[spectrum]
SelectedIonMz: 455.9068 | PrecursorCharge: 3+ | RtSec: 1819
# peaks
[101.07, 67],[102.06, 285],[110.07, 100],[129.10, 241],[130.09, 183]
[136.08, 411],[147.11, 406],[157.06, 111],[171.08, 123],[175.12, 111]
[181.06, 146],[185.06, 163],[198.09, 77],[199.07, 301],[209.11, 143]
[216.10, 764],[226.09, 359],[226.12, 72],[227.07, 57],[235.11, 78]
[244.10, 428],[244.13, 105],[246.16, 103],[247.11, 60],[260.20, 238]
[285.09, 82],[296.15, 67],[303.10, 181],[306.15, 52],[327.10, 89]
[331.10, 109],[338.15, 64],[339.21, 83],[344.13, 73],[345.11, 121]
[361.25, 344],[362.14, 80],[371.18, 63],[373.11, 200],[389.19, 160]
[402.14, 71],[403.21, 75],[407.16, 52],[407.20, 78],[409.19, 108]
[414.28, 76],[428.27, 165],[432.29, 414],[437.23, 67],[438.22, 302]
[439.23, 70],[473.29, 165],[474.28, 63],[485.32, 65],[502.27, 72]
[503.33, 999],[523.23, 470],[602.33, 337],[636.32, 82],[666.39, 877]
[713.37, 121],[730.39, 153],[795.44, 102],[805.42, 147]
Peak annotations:
- 175.12: y1
- 246.16: y2
- 473.29: y4
- 602.33: y5
- 730.39: y6
- 209.11: b2
- 338.15: b3
- 409.19: b4
- 523.23: b5
- 636.32: b6
- 713.37: y6-NH3
- 101.07: immonium Q
- 102.06: immonium E
- 110.07: immonium H
Best candidate: HAEANIQENIAR (0.99)
PTMs: none
Chemical formula: C56H92N20O20
Matched intensity: 19%
Cleavages seen: 9 of 11
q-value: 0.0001
Observed mass: 1364.699 Da
Probably co-isolated: NEYAATIK (2+, m/z 455.24): y1 147.11, b2 244.10, y2 260.20, y3 361.25, y4 432.29, y5 503.33, y6 666.39, y7 795.44

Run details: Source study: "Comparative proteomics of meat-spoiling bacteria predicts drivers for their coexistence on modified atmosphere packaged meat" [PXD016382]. Sample details: material: bacterial cells; medium: meat simulation medium; time: exponential growth phase. The protease used was trypsin. Acquisition details: instrument Q Exactive HF-X, fragmentation HCD.